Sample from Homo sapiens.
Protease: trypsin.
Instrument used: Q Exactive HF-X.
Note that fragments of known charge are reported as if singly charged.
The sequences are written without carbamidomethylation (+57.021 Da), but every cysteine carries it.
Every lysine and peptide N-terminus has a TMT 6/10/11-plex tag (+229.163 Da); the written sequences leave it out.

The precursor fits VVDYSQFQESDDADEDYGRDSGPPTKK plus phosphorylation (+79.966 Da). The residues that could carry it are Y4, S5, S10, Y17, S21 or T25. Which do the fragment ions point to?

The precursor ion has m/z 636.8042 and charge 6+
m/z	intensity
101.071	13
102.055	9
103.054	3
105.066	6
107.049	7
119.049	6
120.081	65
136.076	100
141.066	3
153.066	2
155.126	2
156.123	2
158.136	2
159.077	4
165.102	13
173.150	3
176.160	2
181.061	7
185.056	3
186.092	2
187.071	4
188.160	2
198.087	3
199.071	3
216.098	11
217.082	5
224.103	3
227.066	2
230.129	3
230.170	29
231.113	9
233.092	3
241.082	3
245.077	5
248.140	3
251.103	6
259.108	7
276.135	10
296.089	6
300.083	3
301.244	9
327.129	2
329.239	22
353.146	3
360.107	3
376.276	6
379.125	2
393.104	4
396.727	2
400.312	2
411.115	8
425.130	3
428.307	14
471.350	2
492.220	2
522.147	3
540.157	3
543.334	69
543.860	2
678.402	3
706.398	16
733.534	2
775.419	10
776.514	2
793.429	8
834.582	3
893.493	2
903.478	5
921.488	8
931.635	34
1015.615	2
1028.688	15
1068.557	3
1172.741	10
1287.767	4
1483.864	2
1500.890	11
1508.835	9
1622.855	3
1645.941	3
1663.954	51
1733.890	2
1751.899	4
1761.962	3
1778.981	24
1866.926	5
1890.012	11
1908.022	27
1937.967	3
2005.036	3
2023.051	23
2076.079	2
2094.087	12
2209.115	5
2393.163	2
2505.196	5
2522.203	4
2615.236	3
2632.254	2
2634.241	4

Answer: S10 (VVDYSQFQES[Phospho]DDADEDYGRDSGPPTKK). b5 at 793.429, b6 at 921.488 and b7 at 1068.557 can be matched with the modification on S10, but not with it on S5. The site that agrees with b4 at 706.398, b5 at 793.429 and b6 at 921.488 is S10 and not Y4. When tested against y11 at 1663.954, y12 at 1778.981 and y13 at 1908.022, the placement at S10 holds and the placement at Y17 does not.

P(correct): 99%
Ion assignments: Q immonium 101.071; E immonium 102.055; F immonium 120.081; Y immonium 136.076; internal DA-28 159.077; internal DA 187.071; internal SQ-18 198.087; internal SQ 216.098; internal DE-28 217.082; internal DE-18 227.066; cleaved tag 230.170; internal YS-18 233.092; internal DE 245.077; internal QF-28 248.140; internal YS 251.103; internal QF 276.135; a1 301.244; b1 329.239; internal DED 360.107; y1 376.276; a2 400.312; b2 428.307; internal DYGR 492.220; b3 543.334; a4 678.402; b4 706.398; y2 733.534; b5-18 775.419; b5 793.429; y3 834.582; a6 893.493; b6-18 903.478; b6 921.488; y4 931.635; y5 1028.688; b7 1068.557; y7 1172.741; y8 1287.767; y10-17 1483.864; y10 1500.890; y11-18 1645.941; y11 1663.954; y12-17 1761.962; y12 1778.981; y13-18 1890.012; y13 1908.022; y14-18 2005.036; y14 2023.051; y15-18 2076.079; y15 2094.087; y16 2209.115; y18-98 2393.163; y19-98 2522.203